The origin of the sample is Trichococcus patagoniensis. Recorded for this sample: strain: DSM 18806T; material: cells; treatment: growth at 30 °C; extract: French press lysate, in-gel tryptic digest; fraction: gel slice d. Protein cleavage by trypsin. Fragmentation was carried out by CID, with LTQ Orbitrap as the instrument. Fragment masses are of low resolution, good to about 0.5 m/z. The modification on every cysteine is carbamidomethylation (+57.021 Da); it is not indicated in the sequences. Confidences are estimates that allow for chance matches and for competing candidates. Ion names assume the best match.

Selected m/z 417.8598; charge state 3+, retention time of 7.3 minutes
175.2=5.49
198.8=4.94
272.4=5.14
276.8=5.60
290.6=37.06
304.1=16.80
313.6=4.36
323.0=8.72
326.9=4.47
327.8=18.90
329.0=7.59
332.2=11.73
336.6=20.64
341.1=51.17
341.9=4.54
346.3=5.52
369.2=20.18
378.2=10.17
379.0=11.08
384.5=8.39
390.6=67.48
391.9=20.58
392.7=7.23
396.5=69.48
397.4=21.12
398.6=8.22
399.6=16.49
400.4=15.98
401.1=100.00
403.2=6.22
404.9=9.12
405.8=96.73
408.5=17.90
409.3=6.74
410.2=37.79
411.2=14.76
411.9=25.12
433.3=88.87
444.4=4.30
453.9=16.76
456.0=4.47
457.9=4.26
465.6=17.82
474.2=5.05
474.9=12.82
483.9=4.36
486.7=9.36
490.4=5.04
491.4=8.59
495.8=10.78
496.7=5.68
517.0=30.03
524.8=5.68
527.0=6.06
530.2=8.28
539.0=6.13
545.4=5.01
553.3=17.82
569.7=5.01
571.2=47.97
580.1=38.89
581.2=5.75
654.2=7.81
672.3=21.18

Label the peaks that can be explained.
y1 +R: 175.2
y2 +E: 304.1
y3 +E: 433.3
y4 +M[+15.9949]: 580.1
y4++: 290.6
y5++ +T: 341.1
y9++: 569.7
b5: 571.2
b6 +T: 672.3
b6++: 336.6
b7++ +M[+15.9949]: 410.2
b8++ +E: 474.9
b6-H2O++: 327.8
b7-H2O++: 401.1
b9-H2O++: 530.2
precursor-H2O+++: 411.9
y4 13C: 581.2

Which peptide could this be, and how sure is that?
LRGEDTM[+15.9949]EER
Posterior probability: 0.99

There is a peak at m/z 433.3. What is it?
The peak at m/z 433.3 is the ion y3, which here means the last 3 residues (EER), charge 1+.

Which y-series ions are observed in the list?
y1, y2, y3, y4, y5 and y9.

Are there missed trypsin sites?
1 (after R2).

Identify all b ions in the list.
b5, b6, b7 and b8.